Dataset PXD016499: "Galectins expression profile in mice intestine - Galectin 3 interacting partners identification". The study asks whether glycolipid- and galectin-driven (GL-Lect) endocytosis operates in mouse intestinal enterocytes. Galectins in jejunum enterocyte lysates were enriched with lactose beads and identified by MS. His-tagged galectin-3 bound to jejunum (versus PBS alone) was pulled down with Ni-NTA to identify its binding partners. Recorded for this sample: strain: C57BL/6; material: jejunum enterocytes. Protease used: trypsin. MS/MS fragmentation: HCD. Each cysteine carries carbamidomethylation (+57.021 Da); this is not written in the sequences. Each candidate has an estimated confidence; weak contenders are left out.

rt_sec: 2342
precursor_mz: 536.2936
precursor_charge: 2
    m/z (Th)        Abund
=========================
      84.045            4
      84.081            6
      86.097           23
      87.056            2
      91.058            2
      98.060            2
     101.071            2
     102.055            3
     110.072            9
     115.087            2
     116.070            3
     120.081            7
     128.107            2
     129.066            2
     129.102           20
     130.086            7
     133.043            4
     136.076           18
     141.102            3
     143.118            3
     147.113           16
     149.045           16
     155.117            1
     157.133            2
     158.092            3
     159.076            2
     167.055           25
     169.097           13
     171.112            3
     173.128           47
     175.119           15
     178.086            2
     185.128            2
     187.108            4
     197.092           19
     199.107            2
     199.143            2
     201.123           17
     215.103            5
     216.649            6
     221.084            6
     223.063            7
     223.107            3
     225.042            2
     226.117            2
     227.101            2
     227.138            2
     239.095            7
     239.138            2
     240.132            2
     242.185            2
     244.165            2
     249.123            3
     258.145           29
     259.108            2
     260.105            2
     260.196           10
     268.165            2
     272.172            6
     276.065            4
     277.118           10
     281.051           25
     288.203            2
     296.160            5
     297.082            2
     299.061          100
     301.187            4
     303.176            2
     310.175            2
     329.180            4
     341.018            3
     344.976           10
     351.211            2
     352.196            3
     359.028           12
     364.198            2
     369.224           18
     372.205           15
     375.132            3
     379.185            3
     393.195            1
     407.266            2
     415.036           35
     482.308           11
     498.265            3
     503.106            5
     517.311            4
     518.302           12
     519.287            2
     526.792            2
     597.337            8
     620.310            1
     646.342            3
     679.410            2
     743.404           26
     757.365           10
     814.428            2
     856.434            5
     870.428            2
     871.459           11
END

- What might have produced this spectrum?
  1. SLGAPETLQR: 99%

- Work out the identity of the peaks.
  y(1): 175.119
y(2): 303.176
y(4): 517.311
y(5): 646.342
y(6): 743.404
y(6)++: 372.205
y(7): 814.428
y(8): 871.459
b(2): 201.123
b(3): 258.145
b(4): 329.180
y(1)-NH3: 158.092
b(3)-H2O: 240.132
a(2): 173.128
a(4): 301.187
internal-GAP: 226.117
imm(E-H2O): 84.045
imm(L/I): 86.097
imm(Q): 101.071
imm(E): 102.055

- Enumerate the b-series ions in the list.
  b2, b3 and b4.

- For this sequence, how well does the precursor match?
  The calculated value is m/z 536.2933, and the resulting error is +0.6 ppm.